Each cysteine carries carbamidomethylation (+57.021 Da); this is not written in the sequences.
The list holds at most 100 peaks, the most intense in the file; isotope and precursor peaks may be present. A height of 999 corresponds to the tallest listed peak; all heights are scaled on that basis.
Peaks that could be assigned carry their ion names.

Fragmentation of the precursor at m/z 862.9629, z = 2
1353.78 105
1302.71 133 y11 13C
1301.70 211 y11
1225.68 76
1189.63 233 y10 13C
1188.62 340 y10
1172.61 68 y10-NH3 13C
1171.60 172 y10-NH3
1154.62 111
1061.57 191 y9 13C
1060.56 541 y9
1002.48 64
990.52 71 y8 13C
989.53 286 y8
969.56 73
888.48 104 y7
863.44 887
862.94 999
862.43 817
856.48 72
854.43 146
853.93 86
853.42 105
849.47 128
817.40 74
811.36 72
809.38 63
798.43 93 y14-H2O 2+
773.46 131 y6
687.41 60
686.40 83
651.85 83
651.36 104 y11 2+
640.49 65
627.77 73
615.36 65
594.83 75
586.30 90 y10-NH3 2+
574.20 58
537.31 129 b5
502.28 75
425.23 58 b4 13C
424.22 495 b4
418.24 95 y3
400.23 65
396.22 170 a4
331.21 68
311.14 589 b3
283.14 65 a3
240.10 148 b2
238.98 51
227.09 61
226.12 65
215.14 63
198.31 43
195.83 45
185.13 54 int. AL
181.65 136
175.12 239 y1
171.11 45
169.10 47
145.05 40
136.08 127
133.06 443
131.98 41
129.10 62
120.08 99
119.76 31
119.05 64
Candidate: (-17.03)-QQALLQATDELIKDR (secure)
Mass error: +0.5 ppm; Cleavages seen: 10 of 14; Source protein: Conserved protein (Rv0464c, O53749); Measured neutral mass: 1723.911 Da

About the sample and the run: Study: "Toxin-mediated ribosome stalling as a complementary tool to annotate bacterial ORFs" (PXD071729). The sample analysed here came from Mycobacterium tuberculosis H37Rv. Cultures induced with anhydrotetracycline 36 h, labelled with azidohomoalanine 12 h; newly synthesized proteins captured on alkyne click-chemistry resin, on-column trypsin digestion; label-free LC-MS/MS on Orbitrap Eclipse. The digesting enzyme was trypsin. Instrument = Orbitrap Eclipse.